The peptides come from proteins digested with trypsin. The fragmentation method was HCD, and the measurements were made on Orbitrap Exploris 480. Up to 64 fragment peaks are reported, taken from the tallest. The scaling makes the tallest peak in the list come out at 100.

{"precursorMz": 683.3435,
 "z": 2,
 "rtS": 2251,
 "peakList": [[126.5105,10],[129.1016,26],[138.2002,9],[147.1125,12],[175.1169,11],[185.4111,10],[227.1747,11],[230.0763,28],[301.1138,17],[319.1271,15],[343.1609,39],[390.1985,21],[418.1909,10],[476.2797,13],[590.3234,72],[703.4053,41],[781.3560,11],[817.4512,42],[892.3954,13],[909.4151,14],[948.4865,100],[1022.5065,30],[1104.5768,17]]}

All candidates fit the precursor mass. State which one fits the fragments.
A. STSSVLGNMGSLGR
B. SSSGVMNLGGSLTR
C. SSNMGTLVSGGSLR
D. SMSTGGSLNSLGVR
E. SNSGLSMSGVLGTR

Candidate B: SSSGVMNLGGSLTR. Match counts for b and y ions: 1 for A, 9 for B, 1 for C, 1 for D and 1 for E.

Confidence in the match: 0.99
Explained peaks: 948.4865 y9 | 590.3234 y6 | 817.4512 y8 | 703.4053 y7 | 390.1985 a5 | 1104.5768 y11 | 301.1138 b4-H2O | 319.1271 b4 | 476.2797 y4 | 175.1169 y1 | 418.1909 b5